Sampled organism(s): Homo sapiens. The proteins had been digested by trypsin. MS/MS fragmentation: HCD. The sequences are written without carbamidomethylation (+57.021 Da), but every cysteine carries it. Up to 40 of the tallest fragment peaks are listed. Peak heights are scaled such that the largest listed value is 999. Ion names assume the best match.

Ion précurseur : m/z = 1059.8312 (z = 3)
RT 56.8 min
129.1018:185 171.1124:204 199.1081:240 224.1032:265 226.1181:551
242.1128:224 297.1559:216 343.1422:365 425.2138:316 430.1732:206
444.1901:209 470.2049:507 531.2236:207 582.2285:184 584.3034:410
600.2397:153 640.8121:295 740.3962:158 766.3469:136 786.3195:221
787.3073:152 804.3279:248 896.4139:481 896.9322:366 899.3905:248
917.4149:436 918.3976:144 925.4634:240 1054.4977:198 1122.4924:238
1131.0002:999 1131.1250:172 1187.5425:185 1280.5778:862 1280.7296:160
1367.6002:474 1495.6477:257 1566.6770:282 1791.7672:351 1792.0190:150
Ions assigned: 129.10 y1-H2O | 171.11 a2 | 199.11 b2 | 224.10 internal-PGS-H2O | 226.12 internal-PAG | 242.11 internal-PGS | 297.16 internal-PQA | 343.14 internal-PMN | 425.21 internal-PQAQ | 430.17 internal-PMNS | 444.19 b4 | 470.20 internal-PGSPM | 531.22 b5 | 584.30 y6 | 600.24 b6-H2O | 640.81 y12++ | 740.40 y7 | 786.32 b7-H2O | 787.31 b7-NH3 | 804.33 b7 | 899.39 b8-H2O | 917.41 b8
Best candidate: TPMNSSWLPGSPMPQAQSPEEGQRPPAGDK
Certainty: fairly confident
Molecular formula: C135H209N39O46S2; Explained intensity: 51%; Bonds covered: 8 of 29; Organism: Homo sapiens; Neutral mass: 3176.472 Da